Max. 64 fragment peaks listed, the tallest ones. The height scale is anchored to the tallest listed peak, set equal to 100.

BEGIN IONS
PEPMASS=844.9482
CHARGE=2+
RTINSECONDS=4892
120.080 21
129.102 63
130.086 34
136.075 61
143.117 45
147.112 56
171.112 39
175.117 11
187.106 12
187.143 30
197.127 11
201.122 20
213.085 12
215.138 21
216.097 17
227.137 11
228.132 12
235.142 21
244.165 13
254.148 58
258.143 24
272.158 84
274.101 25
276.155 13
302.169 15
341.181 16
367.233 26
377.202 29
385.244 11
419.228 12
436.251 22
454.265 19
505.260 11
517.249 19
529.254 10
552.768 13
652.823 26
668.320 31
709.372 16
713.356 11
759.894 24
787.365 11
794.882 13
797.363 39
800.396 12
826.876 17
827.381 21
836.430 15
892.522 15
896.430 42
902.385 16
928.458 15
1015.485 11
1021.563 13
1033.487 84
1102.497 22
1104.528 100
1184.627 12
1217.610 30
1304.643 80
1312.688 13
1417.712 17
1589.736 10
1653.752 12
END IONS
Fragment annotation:
y1: 147.11
y2: 276.16
y3: 377.20
y4: 505.26
y5: 668.32
y6: 797.36
y7: 896.43
y8: 1033.49
y8^2+: 517.25
y9: 1104.53
y9^2+: 552.77
y10: 1217.61
y11: 1304.64
y11^2+: 652.82
y12^2+: 709.37
y13^2+: 759.89
b2: 171.11
b3: 272.16
b4: 385.24
b9: 892.52
b10: 1021.56
b11: 1184.63
b12: 1312.69
y1-18: 129.10
y1-17: 130.09
y2-18: 258.14
y8-18: 1015.49
b3-18: 254.15
b4-18: 367.23
b5-18: 454.27
a2: 143.12
a3: 244.17
prec-17^2+: 836.43
internal IT-28: 187.14
internal IT-18: 197.13
internal IS: 201.12
internal IT: 215.14
internal TIS: 302.17
imm Y: 136.08
Assignment: GITISIAHVEYQTEK
Match probability: 99%
Alternatives: none
Modified residues: none | Matched intensity: 77% | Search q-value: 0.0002 | Observed mass: 1687.882 Da

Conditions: The sample: organism: Homo sapiens; material: dental calculus (archaeological). Protein cleavage by trypsin. MS instrument: Q Exactive Plus | fragmentation: HCD.